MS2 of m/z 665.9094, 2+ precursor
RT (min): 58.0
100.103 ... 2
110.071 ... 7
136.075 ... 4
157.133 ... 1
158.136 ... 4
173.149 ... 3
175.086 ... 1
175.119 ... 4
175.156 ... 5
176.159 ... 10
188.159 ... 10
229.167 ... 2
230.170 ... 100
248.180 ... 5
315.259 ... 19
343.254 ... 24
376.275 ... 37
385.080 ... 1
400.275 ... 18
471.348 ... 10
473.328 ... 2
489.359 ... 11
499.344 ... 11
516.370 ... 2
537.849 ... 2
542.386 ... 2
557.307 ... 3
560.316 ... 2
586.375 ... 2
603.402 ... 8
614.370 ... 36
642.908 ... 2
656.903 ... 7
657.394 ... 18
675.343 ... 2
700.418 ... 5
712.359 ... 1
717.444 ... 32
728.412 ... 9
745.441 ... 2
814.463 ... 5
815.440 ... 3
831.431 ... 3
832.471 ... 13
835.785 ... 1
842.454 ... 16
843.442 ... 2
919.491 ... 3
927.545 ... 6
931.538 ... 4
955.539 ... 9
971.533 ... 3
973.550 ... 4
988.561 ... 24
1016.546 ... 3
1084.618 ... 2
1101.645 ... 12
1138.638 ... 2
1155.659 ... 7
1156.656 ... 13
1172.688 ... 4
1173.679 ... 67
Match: (+229.16)-LGVDNNLK(+229.16)
Match confidence: 99%
Lower-ranked matches: none
PTMs: a TMT 6/10/11-plex tag on the N-terminus and a TMT 6/10/11-plex tag on K8
Molecular formula: C53[13C]8H105N13[15N]2O17
Precursor mass error: +1.5 ppm
Explained intensity: 68%
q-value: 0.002
Protein: Endoplasmin, putative (PF3D7_1222300, Q8I0V4)
Observed mass: 1329.804 Da
Residues whose order the peaks leave open: none
Assignments: 376.275 (y1); 489.359 (y2); 603.402 (y3); 717.444 (y4); 832.471 (y5); 931.538 (y6); 988.561 (y7); 343.254 (b1); 400.275 (b2); 499.344 (b3); 614.370 (b4); 728.412 (b5); 842.454 (b6); 955.539 (b7); 586.375 (y3-NH3); 700.418 (y4-NH3); 814.463 (y5-H2O); 815.440 (y5-NH3); 971.533 (y7-NH3); 315.259 (a1); 471.348 (a3); 927.545 (a7); 656.903 (parent-H2O++); 657.394 (parent-NH3++); 230.170 (whole tag)

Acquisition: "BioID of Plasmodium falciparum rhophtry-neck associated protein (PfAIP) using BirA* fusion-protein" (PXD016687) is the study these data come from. The sample was sourced from Plasmodium falciparum. The study characterises the rhoptry protein ARO and its interacting protein AIP in Plasmodium falciparum and their role in red blood cell invasion. Proximity biotinylation (DiQ-BioID) was used: parasites expressing PfAIP-2xFKBP-GFP and a mCherry-FRB-BirA* ligase were split into rapalog-treated and untreated cultures, biotinylated proteins were enriched and compared by TMT labelling. Sample details: material: schizont-infected erythrocytes; genotype: PfAIP-2xFKBP-GFP with mCherry-FRB-BirA* ligase; extract: streptavidin enrichment of biotinylated proteins; method: TMT labelling, nanoLC-MS/MS Q Exactive Plus, positive DDA; mixed samples: rapalog-treated and untreated. Cleavage enzyme: trypsin.